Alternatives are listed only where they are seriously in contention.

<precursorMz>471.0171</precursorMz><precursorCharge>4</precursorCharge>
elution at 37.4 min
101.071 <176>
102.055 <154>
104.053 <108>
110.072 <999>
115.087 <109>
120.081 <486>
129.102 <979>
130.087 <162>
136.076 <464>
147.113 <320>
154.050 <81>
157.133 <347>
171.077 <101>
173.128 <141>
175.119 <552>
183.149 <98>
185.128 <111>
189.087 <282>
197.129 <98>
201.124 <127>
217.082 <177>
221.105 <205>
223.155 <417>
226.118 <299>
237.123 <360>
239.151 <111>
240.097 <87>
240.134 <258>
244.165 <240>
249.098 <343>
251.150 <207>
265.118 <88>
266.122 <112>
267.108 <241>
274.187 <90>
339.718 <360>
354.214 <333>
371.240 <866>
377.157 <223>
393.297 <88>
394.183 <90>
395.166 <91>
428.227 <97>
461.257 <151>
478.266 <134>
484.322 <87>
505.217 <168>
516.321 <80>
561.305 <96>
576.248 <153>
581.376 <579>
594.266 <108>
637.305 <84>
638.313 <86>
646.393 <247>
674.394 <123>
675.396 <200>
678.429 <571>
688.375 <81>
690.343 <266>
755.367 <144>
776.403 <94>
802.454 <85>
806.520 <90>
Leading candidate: EHQQAQKPQKPPLPVR, firm, 99%
Modified residues: none
Chemical formula: C83H137N27O23
Calculated mass: 1880.0381 Da
Matched intensity: 46%
Protein: Protein peanut (pnut, P40797)
Protein positions: 98-113
Order taken from the database: E1-H2, Q4-A5, Q6-K7, P8-Q9
Annotation:
101.071	Q immonium
102.055	a1
110.072	H immonium
175.119	y1
197.129	int(PV)
226.118	int(PQ)
249.098	b2-H2O
266.122	int(HQ)
267.108	b2
274.187	y2
339.718	y6++
354.214	y3-NH3
371.240	y3
377.157	b3-H2O
394.183	int(HQQ)
395.166	b3
484.322	y4
505.217	b4-H2O
516.321	y9++
576.248	b5-H2O
581.376	y5
594.266	b5
678.429	y6
806.520	y7

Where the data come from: Sample: Drosophila melanogaster. Cleaved with trypsin. The instrument in this experiment was Q Exactive; ions were fragmented by HCD.